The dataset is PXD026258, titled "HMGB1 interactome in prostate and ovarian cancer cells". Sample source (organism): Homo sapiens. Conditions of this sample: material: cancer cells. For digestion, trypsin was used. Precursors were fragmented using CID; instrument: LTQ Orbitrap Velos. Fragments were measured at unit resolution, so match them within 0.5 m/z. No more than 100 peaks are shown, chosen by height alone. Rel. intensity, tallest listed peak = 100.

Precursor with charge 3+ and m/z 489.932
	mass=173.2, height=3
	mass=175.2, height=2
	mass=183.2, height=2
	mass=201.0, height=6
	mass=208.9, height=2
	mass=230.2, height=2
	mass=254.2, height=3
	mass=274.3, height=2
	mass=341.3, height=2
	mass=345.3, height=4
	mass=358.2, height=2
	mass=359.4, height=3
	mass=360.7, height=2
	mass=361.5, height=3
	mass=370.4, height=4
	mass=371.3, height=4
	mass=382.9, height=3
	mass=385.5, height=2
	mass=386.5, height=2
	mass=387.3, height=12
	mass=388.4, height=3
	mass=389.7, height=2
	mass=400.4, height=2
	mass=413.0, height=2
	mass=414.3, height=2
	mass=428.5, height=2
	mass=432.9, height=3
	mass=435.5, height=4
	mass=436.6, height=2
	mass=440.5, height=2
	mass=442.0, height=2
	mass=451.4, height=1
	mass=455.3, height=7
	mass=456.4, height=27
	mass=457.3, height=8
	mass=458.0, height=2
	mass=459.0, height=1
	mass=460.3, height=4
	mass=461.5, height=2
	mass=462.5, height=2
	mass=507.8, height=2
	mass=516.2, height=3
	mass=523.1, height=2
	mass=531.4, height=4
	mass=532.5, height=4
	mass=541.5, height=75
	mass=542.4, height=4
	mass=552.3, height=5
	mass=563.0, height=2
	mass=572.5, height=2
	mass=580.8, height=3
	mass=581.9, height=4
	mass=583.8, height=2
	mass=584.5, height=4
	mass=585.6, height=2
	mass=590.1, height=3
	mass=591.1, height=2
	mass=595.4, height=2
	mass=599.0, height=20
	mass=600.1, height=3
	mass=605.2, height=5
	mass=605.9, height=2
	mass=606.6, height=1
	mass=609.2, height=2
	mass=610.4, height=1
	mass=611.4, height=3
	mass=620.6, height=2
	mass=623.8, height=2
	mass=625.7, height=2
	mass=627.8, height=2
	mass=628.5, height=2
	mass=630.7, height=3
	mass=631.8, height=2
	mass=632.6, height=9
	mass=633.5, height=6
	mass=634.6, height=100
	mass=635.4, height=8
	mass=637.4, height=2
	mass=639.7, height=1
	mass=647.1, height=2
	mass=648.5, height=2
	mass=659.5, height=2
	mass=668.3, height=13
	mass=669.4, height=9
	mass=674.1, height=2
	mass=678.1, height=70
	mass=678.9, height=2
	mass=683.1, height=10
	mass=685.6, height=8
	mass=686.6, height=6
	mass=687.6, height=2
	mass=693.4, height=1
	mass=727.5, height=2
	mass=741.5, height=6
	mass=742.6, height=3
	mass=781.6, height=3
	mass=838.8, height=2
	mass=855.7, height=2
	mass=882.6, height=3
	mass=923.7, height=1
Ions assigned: 175.2 -> y1, 254.2 -> b3-H2O, 345.3 -> y3, 371.3 -> y7²⁺, 387.3 -> b4, 388.4 -> b4 iso1, 435.5 -> y8²⁺, 456.4 -> a5, 460.3 -> y4, 531.4 -> y5, 541.5 -> y10²⁺, 599.0 -> y11²⁺, 634.6 -> y12²⁺, 678.1 -> y13²⁺, 741.5 -> y7, 742.6 -> y7 iso1
Top hit: ISADPDKPLADGIR, probability 0.99
Modifications: none
Matched intensity: 57%
Backbone bonds with an ion: 10 of 13
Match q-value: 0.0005
Source protein: Transcription elongation factor SPT6 (SUPT6H, Q7KZ85)
Residues: 428-441
Cleavage: one end was not made by the enzyme